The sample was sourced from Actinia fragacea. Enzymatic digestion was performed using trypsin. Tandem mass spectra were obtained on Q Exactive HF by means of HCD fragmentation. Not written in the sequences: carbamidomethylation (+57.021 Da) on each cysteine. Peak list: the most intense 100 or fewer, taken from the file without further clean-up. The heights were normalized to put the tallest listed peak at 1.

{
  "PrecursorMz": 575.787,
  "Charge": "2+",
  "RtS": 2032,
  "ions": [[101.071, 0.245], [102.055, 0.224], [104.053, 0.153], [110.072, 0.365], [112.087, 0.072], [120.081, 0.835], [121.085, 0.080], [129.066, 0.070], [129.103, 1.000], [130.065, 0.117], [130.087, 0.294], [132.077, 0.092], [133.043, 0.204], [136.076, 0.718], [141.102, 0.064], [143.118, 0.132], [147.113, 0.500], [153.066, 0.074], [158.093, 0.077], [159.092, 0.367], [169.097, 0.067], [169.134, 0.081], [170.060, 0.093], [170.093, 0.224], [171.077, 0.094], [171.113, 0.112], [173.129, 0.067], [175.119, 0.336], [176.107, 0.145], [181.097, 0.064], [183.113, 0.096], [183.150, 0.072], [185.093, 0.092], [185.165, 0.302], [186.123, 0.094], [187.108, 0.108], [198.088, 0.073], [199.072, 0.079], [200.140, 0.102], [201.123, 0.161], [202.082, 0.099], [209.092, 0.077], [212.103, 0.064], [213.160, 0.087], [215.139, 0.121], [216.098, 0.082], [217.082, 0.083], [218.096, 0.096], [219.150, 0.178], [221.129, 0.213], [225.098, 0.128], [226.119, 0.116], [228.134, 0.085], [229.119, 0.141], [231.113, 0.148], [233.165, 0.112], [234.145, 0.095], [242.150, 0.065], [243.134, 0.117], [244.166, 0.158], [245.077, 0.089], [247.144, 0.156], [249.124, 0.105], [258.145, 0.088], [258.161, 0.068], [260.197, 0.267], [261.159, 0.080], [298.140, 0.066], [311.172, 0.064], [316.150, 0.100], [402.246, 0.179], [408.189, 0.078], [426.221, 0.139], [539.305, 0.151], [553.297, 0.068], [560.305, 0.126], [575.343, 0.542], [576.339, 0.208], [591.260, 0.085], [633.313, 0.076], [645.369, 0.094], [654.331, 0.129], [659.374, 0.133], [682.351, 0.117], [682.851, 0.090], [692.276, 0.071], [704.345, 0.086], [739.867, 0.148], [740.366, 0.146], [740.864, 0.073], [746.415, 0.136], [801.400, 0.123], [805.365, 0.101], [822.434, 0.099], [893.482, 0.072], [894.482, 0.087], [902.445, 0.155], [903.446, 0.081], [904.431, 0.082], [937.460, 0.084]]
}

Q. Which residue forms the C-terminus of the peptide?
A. That is arginine (R).

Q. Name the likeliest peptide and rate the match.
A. {"FTTFDLGGHR": "99%"}

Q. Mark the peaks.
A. 175.119 is y1, 426.221 is y4, 539.305 is y5, 654.331 is y6, 801.400 is y7, 902.445 is y8, 249.124 is b2, 158.093 is y1-NH3, 231.113 is b2-H2O, 221.129 is a2, 110.072 is imm H, 112.087 is imm R-NH3, 120.081 is imm F, 121.085 is imm F isotope, 903.446 is y8 isotope

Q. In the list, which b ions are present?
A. b2.